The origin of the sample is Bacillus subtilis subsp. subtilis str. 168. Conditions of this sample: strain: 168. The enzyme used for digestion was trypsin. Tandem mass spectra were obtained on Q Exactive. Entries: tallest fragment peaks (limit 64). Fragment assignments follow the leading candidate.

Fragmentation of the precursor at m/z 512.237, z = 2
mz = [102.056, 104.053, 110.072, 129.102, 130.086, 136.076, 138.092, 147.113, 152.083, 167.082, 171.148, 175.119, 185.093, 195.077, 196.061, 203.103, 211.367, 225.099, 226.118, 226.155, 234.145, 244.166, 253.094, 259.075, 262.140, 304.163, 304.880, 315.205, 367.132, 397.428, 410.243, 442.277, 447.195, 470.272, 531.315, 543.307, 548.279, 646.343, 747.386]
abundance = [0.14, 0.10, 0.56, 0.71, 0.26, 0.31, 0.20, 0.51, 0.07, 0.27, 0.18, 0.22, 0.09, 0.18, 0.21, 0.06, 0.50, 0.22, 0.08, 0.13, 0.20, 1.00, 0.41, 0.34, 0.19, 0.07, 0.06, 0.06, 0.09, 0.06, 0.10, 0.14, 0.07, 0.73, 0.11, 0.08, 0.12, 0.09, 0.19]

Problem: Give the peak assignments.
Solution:
mz,ion
102.06,a1
104.05,imm. M
129.10,y1-H2O
130.09,y1-NH3
147.11,y1
226.16,y2-H2O
244.17,y2
259.08,b2-H2O
531.32,y5
646.34,y6
747.39,y7

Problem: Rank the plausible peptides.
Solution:
#1 EM[Oxidation]TDSSLPK, almost certain, 99%